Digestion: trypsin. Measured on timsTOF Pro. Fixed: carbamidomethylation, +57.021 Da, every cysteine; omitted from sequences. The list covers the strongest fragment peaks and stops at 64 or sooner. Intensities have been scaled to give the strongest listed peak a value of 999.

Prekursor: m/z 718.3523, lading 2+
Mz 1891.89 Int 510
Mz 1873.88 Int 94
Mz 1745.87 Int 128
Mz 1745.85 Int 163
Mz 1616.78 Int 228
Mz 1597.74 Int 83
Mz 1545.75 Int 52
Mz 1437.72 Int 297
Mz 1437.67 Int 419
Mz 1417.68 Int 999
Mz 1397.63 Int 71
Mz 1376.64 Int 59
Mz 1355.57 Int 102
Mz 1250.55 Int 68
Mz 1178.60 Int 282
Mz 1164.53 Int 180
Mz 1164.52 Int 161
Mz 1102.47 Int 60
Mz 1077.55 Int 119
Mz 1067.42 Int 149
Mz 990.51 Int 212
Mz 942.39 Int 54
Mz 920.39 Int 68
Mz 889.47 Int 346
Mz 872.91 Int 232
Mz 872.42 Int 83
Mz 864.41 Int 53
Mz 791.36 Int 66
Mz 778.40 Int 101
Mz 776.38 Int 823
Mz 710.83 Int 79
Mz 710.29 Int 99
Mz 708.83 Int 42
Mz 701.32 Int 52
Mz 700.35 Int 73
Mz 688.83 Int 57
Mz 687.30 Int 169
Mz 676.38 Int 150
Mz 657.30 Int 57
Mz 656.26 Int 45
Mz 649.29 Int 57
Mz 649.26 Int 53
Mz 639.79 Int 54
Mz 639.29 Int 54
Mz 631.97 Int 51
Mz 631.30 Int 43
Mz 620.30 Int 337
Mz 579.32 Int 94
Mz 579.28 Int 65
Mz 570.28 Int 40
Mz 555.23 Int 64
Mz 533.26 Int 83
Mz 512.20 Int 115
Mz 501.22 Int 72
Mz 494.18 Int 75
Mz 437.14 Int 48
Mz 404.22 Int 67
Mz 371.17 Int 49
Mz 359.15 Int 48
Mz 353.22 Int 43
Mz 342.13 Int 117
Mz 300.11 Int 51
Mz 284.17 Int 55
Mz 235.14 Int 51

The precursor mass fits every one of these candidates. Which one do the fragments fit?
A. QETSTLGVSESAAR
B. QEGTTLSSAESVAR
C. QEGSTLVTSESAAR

A, peptide QETSTLGVSESAAR.

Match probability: 99%
Interpreted peaks: y8 at 776.38; y9 at 889.47; y6 at 620.30; y12 at 1178.60; y10 at 990.51; y11 at 1077.55; b3-NH3 at 342.13; y5 at 533.26; y4 at 404.22; b3 at 359.15